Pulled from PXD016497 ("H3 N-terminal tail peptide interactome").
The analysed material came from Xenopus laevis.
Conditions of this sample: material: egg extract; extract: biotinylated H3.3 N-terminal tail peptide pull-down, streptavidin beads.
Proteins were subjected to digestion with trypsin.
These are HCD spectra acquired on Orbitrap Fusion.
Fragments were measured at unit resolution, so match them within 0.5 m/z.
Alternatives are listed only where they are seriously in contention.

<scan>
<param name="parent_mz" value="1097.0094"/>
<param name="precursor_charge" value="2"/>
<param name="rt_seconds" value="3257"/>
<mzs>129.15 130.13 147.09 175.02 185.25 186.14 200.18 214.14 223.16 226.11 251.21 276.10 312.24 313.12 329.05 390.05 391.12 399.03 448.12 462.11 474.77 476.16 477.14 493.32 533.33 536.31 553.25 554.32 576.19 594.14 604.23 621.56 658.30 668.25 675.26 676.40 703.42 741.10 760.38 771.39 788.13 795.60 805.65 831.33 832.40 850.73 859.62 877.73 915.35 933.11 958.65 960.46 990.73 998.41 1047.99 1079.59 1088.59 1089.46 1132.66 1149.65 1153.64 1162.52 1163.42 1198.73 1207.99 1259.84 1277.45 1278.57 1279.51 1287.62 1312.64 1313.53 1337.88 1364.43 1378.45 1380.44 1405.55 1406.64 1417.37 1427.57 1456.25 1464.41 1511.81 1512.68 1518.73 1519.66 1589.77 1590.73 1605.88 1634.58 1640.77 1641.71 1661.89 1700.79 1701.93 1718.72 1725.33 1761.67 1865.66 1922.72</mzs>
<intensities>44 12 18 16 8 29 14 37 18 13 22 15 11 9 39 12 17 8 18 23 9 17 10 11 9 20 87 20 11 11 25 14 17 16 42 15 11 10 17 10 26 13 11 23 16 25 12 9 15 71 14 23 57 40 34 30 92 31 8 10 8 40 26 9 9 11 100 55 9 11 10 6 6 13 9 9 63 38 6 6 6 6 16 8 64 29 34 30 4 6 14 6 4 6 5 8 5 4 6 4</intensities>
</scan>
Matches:
  NVDFQALKDTTEYDGGYTR - 99%
PTMs: none
Backbone bonds with an ion: 15 of 18
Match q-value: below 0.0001
Protein: Ubiquitin-protein ligase E3A (ube3a.S, Q7ZTL9)
Species: Xenopus laevis
Residues whose order the peaks leave open: N1-V2, G15-Y17
Annotated peaks: {"175.02": "y1", "276.10": "y2", "553.25": "y5", "668.25": "y6", "831.33": "y7", "960.46": "y8", "1162.52": "y10", "1277.45": "y11", "1405.55": "y12", "703.42": "y12(2+)", "1518.73": "y13", "1589.77": "y14", "795.60": "y14(2+)", "859.62": "y15(2+)", "933.11": "y16(2+)", "990.73": "y17(2+)", "214.14": "b2", "329.05": "b3", "476.16": "b4", "604.23": "b5", "675.26": "b6", "788.13": "b7", "1132.66": "b10", "1640.77": "b14", "1700.79": "y15-NH3", "312.24": "b3-NH3", "658.30": "b6-NH3", "771.39": "b7-NH3", "186.14": "a2", "448.12": "a4", "576.19": "a5", "760.38": "a7", "554.32": "y5 M+1", "676.40": "b6 M+1", "1163.42": "y10 M+1", "1278.57": "y11 M+1", "1406.64": "y12 M+1", "1519.66": "y13 M+1", "1590.73": "y14 M+1", "1641.71": "b14 M+1", "1701.93": "y15-NH3 M+1"}